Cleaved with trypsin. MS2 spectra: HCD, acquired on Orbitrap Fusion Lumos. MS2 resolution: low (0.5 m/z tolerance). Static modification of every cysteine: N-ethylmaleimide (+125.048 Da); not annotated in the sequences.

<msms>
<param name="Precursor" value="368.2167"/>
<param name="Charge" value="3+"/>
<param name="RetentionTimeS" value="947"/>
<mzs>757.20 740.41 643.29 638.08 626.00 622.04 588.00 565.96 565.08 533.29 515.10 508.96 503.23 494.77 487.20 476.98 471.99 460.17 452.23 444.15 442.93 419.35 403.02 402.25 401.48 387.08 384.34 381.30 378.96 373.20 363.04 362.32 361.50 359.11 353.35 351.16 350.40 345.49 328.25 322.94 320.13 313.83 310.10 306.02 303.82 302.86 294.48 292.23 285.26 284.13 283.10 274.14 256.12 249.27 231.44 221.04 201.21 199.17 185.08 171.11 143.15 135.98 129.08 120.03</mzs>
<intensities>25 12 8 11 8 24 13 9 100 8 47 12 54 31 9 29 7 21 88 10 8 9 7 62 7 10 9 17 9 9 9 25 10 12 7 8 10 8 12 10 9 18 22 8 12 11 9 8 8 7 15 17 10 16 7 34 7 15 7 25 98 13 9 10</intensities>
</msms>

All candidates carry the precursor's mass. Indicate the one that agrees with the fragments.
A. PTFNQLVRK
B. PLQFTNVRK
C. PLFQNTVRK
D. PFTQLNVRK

A, that is, PTFNQLVRK.

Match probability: 99%
Explained peaks: {"402.25": "y3", "503.23": "y8^2", "515.10": "y4", "757.20": "y6", "362.32": "precursor-H2O^3", "460.17": "b4", "199.17": "b2", "588.00": "b5", "120.03": "imm. F", "294.48": "b5^2", "643.29": "y5"}